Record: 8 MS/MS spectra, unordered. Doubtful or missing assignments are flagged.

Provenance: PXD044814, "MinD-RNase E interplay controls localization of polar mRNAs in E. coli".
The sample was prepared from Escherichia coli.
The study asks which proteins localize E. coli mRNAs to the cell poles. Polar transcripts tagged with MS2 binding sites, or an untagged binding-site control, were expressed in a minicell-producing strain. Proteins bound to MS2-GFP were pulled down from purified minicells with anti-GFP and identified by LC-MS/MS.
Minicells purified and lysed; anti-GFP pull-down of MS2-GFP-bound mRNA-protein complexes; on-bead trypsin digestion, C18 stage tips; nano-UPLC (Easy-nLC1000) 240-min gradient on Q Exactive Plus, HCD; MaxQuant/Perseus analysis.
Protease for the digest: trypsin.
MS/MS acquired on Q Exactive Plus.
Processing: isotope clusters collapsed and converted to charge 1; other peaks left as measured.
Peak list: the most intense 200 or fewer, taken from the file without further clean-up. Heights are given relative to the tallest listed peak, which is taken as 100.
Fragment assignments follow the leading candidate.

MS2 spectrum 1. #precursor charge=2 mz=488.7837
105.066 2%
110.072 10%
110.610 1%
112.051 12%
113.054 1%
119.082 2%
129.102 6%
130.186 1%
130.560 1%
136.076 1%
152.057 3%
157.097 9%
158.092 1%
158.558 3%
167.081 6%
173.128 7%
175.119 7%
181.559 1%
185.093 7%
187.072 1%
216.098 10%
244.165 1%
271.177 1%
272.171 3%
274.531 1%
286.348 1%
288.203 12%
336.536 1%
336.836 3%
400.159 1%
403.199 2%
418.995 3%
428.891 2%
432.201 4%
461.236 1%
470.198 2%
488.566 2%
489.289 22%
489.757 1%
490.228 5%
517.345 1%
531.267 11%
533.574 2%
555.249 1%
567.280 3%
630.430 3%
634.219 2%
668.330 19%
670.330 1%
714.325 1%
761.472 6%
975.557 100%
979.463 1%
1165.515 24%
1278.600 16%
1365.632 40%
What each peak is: y1 +R (175.12), y4 +TLK (517.35), y5 +I (630.43), y6 +M (761.47), b2 +SQ (216.10), y1-NH3 (158.09)
Assignment: SQMITLKR (prob. 80%) or SQMITKLR (prob. 10%)

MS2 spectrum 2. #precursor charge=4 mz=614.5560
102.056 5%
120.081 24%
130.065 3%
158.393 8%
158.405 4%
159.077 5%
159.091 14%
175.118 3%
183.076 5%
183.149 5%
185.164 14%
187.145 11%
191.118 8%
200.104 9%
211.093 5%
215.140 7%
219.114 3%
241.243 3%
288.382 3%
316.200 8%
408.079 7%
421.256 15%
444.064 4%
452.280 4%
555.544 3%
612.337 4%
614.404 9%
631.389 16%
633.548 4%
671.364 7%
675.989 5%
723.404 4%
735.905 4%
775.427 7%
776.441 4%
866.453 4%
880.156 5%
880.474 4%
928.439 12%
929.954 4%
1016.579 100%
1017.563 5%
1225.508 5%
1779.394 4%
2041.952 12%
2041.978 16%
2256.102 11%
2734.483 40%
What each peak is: y1 +R (175.12), y3 +FV (421.26), y5 +PI (631.39), y5 2+ (316.20), y15 2+ (928.44), y16 +W (2041.98), y18 +TL (2256.10), b2 +AQ (200.10), b2-NH3 (183.08), imm E (102.06), imm F (120.08), imm W (159.09)
Assignment: AQTLWDELSRHNEEDPIFVR (prob. 90%)
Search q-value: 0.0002; Protein: N-methyl-L-tryptophan oxidase (solA, P40874); Location: 67-86; Order taken from the database: A1-Q2, T3-L4, D6-D15, P16-I17, F18-V19

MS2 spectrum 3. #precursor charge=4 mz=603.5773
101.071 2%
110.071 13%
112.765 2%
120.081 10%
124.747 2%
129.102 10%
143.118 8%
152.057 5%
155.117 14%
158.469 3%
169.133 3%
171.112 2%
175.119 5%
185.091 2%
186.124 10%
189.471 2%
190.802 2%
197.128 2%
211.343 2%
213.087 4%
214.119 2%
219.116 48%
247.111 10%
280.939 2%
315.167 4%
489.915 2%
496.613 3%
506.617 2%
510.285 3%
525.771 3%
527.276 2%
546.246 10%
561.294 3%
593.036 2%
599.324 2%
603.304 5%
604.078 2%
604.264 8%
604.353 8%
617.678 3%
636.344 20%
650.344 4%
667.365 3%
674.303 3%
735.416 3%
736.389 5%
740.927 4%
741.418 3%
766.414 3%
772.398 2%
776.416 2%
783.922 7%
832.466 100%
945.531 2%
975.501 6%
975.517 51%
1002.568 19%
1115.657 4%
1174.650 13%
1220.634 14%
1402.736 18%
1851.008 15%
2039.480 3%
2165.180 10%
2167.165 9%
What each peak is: y1 +R (175.12), y5 (636.34), y6 +V (735.42), y7 +P (832.47), y9 +GL (1002.57), y10 +L (1115.66), y18 (1851.01), y18 3+ (617.68), y22 (2165.18), b2 +M[+15.9949]V (247.11), b17 3+ (527.28), y15-NH3 2+ (776.42), b16-CH4SO (1402.74), a2 (219.12), precursor-NH3 4+ (599.32), int LG-CO (143.12), int PV-CO (169.13), int LG (171.11), int GK (186.12), int PV (197.13), int VGG (214.12), int NTV (315.17), imm H (110.07), imm F (120.08)
Assignment: M[+15.9949]VGGVTPGKGGTTHLGLPVFNTVR (prob. 90%)
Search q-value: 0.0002; Protein: Succinate--CoA ligase [ADP-forming] subunit alpha (sucD, P0AGF1); Location: 35-58; Order taken from the database: M1-V2, G3-T6, P7-H14, G16-L17, F20-V23

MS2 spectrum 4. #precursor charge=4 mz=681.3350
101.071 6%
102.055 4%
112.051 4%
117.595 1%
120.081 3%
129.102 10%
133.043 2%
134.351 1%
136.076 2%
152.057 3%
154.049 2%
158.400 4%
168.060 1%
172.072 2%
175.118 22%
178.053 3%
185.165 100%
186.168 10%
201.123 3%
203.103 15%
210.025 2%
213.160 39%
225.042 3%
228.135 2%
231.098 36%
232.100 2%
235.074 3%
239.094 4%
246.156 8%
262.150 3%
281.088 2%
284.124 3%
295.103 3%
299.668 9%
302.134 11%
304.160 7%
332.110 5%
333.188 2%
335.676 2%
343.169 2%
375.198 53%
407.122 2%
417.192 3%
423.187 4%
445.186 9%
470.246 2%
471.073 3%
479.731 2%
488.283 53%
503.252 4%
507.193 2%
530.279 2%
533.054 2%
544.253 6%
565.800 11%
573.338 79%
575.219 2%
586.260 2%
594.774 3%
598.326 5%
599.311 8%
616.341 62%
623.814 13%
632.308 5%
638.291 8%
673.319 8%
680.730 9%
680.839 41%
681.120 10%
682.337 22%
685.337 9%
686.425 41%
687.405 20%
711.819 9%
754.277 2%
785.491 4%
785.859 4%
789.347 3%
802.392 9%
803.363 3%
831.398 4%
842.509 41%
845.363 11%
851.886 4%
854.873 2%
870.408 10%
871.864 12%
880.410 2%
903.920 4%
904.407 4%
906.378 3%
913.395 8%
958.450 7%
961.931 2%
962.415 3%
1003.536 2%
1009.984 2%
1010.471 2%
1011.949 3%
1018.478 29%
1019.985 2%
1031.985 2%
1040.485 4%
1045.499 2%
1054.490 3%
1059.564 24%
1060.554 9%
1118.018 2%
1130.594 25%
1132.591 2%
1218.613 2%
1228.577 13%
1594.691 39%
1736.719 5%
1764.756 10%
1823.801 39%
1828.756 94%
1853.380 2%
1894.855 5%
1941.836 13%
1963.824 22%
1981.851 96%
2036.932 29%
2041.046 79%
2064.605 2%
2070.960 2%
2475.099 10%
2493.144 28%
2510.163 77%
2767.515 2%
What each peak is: y1 +R (175.12), y2 +E (304.16), y3 +A (375.20), y4 +I (488.28), y5 +Q (616.34), y7 +DA (802.39), y9 +EN (1045.50), y16 (1894.86), y16 3+ (632.31), y18 2+ +GK (1040.49), y22 (2510.16), y23 3+ +V (870.41), b2 +LV (213.16), b5 +SDE (544.25), b11 (1218.61), b18 2+ (1018.48), b20 2+ +AQ (1118.02), y5-H2O (598.33), y5-NH3 (599.31), y5-H2O 2+ (299.67), y6-NH3 2+ (335.68), y18-NH3 2+ (1031.99), y22-NH3 (2493.14), a2 (185.17), int VSD-H2O (284.12), int VSD (302.13), int SDE (332.11), imm Q (101.07), imm E (102.06), imm Y (136.08), a2 isotope (186.17)
Assignment: LVSDEVGKNLYKESDENDAQIAER (prob. 99%)
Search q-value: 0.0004; Protein: 1-deoxyxylulose-5-phosphate synthase YajO (yajO, P77735); Location: 230-253; Order taken from the database: S3-E5, G7-K8, N9-Y11, K12-D15, E16-N17

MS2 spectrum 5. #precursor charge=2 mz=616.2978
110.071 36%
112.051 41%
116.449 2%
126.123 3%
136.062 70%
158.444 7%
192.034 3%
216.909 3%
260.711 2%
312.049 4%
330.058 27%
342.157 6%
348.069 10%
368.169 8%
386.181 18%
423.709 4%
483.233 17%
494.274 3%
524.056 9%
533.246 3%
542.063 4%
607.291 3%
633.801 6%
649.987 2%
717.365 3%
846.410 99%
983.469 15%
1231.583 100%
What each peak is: y8 (846.41), y8 2+ (423.71), y9 +H (983.47), b3 +FTH (386.18), b4 +P (483.23), b3-H2O (368.17), precursor-H2O 2+ (607.29), precursor (1231.58), imm H (110.07)
Assignment: FTHPGTGEVMR (prob. 90%)
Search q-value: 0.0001; Protein: Ribosomal large subunit pseudouridine synthase C (rluC, Q8X8J3); Location: 289-299; Order taken from the database: F1-T2, G5-R11

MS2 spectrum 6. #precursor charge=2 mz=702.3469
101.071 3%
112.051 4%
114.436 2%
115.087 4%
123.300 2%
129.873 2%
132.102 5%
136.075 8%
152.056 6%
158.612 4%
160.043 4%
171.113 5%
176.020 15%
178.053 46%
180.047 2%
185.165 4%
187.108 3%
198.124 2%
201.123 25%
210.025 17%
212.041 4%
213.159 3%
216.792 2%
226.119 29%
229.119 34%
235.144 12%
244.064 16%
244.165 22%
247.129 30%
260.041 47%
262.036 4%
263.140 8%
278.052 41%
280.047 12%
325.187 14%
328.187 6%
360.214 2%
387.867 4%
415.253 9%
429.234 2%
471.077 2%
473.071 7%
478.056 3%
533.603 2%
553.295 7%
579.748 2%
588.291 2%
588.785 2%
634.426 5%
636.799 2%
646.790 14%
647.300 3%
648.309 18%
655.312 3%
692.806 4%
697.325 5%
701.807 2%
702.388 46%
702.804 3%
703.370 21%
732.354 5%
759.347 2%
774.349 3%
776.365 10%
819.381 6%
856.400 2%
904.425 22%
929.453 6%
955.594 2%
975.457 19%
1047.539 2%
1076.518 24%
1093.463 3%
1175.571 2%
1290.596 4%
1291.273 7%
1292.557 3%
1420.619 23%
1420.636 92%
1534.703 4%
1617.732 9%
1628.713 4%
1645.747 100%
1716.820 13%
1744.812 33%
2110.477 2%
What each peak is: y5 (648.31), y6 +Q (776.37), y7 +Q (904.43), y8 +A (975.46), y9 +T (1076.52), y10 +V (1175.57), y10 2+ (588.29), y11 +D (1290.60), b2 +ID (229.12), b3 +V (328.19), b4 +T (429.23), y6-NH3 (759.35), y11-H2O 2+ (636.80), a2 (201.12), imm Q (101.07)
Assignment: IDVTAQQGTWER (prob. 99%)
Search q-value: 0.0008; Protein: Cell division protein FtsP (ftsP, P26648); Location: 374-385; Order taken from the database: G8-R12

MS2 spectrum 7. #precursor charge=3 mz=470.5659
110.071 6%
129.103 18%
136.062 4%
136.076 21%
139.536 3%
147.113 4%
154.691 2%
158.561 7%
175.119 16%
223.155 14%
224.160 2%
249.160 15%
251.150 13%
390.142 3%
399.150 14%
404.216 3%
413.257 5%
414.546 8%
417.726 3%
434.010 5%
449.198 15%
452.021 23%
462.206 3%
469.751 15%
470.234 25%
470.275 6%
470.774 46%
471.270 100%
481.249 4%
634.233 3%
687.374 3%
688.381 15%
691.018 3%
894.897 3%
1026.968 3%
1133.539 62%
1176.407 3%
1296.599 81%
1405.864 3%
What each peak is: y1 +K (147.11), y4 +AGE (404.22), y9 2+ (481.25), y11 +GD (1133.54), y12 +Y (1296.60), b4 (449.20), y1-H2O (129.10), a2 (249.16), imm Y (136.08)
Assignment: IYGDRQAMAAGEK (prob. 90%)
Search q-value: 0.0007; Protein: 2-oxoglutarate dehydrogenase E1 component (sucA, P0AFG5); Location: 577-589; Order taken from the database: G3-D4, R5-A9, A10-E12

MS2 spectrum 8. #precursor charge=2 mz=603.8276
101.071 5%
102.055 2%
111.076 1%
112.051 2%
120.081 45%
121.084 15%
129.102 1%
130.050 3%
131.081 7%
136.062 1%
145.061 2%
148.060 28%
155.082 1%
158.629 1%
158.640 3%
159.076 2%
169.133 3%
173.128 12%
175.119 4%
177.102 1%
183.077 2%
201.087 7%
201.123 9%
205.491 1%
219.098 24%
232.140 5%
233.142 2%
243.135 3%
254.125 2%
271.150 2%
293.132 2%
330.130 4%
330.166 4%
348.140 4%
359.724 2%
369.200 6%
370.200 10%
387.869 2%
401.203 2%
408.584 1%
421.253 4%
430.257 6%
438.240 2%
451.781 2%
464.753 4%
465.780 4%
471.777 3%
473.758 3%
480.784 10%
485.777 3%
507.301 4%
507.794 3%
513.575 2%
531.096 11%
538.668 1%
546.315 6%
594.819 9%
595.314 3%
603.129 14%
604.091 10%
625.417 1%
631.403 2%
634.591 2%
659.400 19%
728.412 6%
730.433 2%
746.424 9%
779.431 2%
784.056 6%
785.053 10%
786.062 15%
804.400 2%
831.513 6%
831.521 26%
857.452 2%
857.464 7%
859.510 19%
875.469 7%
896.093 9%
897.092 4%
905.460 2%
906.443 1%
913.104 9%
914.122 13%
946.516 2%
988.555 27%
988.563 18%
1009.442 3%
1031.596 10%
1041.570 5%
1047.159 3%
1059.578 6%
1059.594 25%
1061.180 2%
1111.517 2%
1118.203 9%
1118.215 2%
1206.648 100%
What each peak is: y1 +E (148.06), y2 +A (219.10), y3 +E (348.14), b2 +NR (271.15), b4 +KF (546.32), b5 +I (659.40), b6 +S (746.42), b7 +I (859.51), b7 2+ (430.26), b8 +E (988.56), b9 +A (1059.59), y1-H2O (130.05), y2-H2O (201.09), y3-H2O (330.13), b2-NH3 (254.13), b6-H2O (728.41), b7-H2O 2+ (421.25), b8-H2O 2+ (485.78), b9-H2O (1041.57), a5 (631.40), a7 (831.52), a9 (1031.60), precursor-H2O 2+ (594.82), precursor (1206.65), int SIE (330.17), int SIEA (401.20), imm E (102.06), imm F (120.08)
Assignment: NRKFISIEAE (prob. 99%)
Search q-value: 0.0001; Protein: Large ribosomal subunit protein bL27 (rpmA, P0A7M0); Location: 76-85; Order taken from the database: N1-R2, K3-F4